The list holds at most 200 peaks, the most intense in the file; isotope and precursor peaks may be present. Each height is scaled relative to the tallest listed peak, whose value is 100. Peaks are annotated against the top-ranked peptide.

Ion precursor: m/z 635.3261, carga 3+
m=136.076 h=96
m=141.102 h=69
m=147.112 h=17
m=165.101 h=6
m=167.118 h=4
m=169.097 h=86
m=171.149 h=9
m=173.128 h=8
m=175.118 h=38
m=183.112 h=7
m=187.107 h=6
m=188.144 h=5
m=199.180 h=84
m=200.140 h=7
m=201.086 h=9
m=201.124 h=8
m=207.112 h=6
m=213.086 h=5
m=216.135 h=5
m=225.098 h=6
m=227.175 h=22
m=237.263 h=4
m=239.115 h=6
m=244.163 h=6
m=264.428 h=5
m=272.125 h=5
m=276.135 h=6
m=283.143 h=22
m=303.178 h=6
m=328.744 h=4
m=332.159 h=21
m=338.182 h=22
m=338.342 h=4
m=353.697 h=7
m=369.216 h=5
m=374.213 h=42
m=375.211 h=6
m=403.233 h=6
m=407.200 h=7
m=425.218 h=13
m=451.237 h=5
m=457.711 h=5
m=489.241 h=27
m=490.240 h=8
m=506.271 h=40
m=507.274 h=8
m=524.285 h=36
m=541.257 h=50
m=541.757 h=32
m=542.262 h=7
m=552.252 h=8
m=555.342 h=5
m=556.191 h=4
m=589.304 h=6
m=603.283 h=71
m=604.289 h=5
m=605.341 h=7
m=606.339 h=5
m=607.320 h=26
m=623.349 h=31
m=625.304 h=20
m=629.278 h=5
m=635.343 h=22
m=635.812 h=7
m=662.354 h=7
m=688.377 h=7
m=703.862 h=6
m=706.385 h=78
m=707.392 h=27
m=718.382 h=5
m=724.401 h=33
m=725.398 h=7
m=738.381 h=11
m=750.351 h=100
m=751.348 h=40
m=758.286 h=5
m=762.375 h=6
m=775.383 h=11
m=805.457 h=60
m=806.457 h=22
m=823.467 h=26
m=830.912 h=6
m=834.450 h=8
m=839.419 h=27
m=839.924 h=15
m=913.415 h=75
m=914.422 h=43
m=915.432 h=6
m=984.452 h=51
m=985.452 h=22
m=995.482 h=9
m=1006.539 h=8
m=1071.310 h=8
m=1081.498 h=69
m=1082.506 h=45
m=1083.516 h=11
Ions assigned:
m/z 136.076: Imm-Y
m/z 141.102: internal PA-CO
m/z 169.097: internal PA
m/z 173.128: a2
m/z 175.118: y1
m/z 183.112: b2-H2O
m/z 187.107: internal SV
m/z 201.124: b2
m/z 225.098: internal HS
m/z 239.115: internal TH
m/z 303.178: y2
m/z 332.159: internal PAY
m/z 338.182: b3
m/z 353.697: b7-H2O 2+
m/z 374.213: y3
m/z 403.233: b8-H2O 2+
m/z 407.200: b4-H2O
m/z 425.218: b4
m/z 489.241: y4
m/z 490.240: y4 M+1
m/z 506.271: b5-H2O
m/z 507.274: b5-H2O M+1
m/z 524.285: b5
m/z 541.257: y9 2+
m/z 541.757: y9 2+ M+1
m/z 542.262: y9 2+ M+2
m/z 603.283: y5
m/z 604.289: y5 M+1
m/z 605.341: b6-H2O
m/z 606.339: b6-H2O M+1
m/z 623.349: b6
m/z 706.385: b7-H2O
m/z 707.392: b7-H2O M+1
m/z 724.401: b7
m/z 725.398: b7 M+1
m/z 750.351: y6
m/z 751.348: y6 M+1
m/z 775.383: y14-NH3 2+
m/z 805.457: b8-H2O
m/z 806.457: b8-H2O M+1
m/z 823.467: b8
m/z 913.415: y7
m/z 914.422: y7 M+1
m/z 915.432: y7 M+2
m/z 984.452: y8
m/z 985.452: y8 M+1
m/z 1081.498: y9
m/z 1082.506: y9 M+1
m/z 1083.516: y9 M+2
Proposed peptide: VTHSVVTVPAYFNDAQR
Reliability: very strong
Other possibilities: nothing close
PTMs: none
Precursor error: -1.2 ppm
Explained intensity: 75%
Cleavages seen: 15 of 16
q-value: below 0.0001
Precursor neutral mass: 1902.956 Da

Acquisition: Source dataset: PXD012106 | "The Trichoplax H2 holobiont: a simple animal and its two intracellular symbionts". Sample organism: Trichoplax sp. H2. Experimental condition: material: whole animals. The peptides come from proteins digested with trypsin. For these measurements the instrument was Q Exactive and fragmentation was done by HCD.